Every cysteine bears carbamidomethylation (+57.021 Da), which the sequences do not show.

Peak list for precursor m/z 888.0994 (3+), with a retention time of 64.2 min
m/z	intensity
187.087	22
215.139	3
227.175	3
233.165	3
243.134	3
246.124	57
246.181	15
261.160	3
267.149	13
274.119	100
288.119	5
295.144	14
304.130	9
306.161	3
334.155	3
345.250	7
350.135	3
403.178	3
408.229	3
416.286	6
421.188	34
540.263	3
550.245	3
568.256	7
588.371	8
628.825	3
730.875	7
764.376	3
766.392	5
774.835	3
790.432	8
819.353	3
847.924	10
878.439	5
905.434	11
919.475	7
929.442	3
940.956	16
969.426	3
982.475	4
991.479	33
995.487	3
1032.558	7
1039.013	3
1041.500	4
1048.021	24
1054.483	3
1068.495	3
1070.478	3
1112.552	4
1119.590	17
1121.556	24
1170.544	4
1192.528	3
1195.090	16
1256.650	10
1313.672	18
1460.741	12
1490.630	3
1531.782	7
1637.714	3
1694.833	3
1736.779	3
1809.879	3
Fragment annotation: 246.181 is y2 +VK, 345.250 is y3 +V, 416.286 is y4 +A, 588.371 is y6 +TA, 790.432 is y8 +SD, 919.475 is y9 +E, 1032.558 is y10 +L, 1119.590 is y11 +S, 1256.650 is y12 +H, 628.825 is y12(2+), 1313.672 is y13 +G, 1460.741 is y14 +F, 730.875 is y14(2+), 1531.782 is y15 +A, 766.392 is y15(2+), 1694.833 is y16 +Y, 847.924 is y16(2+), 1809.879 is y17 +D, 905.434 is y17(2+), 940.956 is y18(2+) +A, 991.479 is y19(2+) +T, 1048.021 is y20(2+) +L, 1121.556 is y21(2+) +F, 1195.090 is y22(2+) +F, 274.119 is b2 +SW, 421.188 is b3 +F, 568.256 is b4 +F, 982.475 is y19-18(2+), 1039.013 is y20-18(2+), 1112.552 is y21-18(2+), 403.178 is b3-18, 550.245 is b4-18, 764.376 is b6-18, 246.124 is a2, 540.263 is a4, 215.139 is int LT, 233.165 is int FL-28, 243.134 is int LE, 261.160 is int FL, 267.149 is int FF-28, 288.119 is int TAD, 295.144 is int FF, 306.161 is int WF-28, 334.155 is int WF, 350.135 is int ADY, 408.229 is int FFL
Possible sequences:
1) SWFFLTADYAFGHSLESDTAAVVK	high, 99%
Chemical formula: C125H176N28O37 | Bond coverage: 19 of 23 | Order taken from the database: S1-W2, S17-D18, T19-A20, V23-K24

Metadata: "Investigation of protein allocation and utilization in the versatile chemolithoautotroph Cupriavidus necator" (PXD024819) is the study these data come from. Sample organism: Cupriavidus necator H16. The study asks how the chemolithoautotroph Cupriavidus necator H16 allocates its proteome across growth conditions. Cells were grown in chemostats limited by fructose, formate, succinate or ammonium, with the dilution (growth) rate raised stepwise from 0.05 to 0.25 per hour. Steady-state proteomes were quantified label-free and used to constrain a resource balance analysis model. Conditions of this sample: strain: H16 (DSM 428); genome: GCA_000009285.2; material: whole cells; setting: chemostat steady state; medium: minimal medium, ammonium limitation (fructose carbon source); dilution rate: 0.20 per hour. Proteins were cut into peptides with trypsin. The mass spectrometer used was Q Exactive HF, with HCD as the fragmentation method.